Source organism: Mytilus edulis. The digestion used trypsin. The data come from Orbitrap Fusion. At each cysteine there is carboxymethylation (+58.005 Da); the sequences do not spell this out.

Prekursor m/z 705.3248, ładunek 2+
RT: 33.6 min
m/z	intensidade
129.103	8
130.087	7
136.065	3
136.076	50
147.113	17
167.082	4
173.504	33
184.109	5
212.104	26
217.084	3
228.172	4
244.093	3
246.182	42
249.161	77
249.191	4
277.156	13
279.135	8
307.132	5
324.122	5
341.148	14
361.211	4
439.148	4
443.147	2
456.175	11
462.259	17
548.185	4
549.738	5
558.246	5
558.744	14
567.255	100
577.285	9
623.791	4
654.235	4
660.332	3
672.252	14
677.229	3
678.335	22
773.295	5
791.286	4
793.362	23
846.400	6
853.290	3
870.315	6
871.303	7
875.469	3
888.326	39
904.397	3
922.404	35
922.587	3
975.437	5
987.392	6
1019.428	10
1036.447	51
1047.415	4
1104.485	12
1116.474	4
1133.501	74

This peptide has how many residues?
The peptide is 12 residues long.

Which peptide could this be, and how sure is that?
YLPNEDTDTDVK - 99%

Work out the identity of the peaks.
147.113 y1 +K | 246.182 y2 +V | 361.211 y3 +D | 462.259 y4 +T | 577.285 y5 +D | 678.335 y6 +T | 793.362 y7 +D | 922.404 y8 +E | 1036.447 y9 +N | 1133.501 y10 +P | 567.255 y10++ | 623.791 y11++ +L | 277.156 b2 +YL | 129.103 y1-H2O | 130.087 y1-NH3 | 228.172 y2-H2O | 904.397 y8-H2O | 1019.428 y9-NH3 | 1116.474 y10-NH3 | 558.246 y10-H2O++ | 558.744 y10-NH3++ | 249.161 a2 | 184.109 internal PN-CO | 212.104 internal PN | 217.084 internal DT | 244.093 internal NE | 341.148 internal PNE | 456.175 internal PNED | 672.252 internal PNEDTD | 136.076 imm Y

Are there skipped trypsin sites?
No.

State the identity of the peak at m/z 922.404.
Identity of m/z 922.404: y8 - the last 8 residues (EDTDTDVK), charge 1+.

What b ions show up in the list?
b2.

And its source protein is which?
Uncharacterized protein (MEDL_7520, A0A8S3QCA1), residues 931 to 942 (shared; other genes: 1).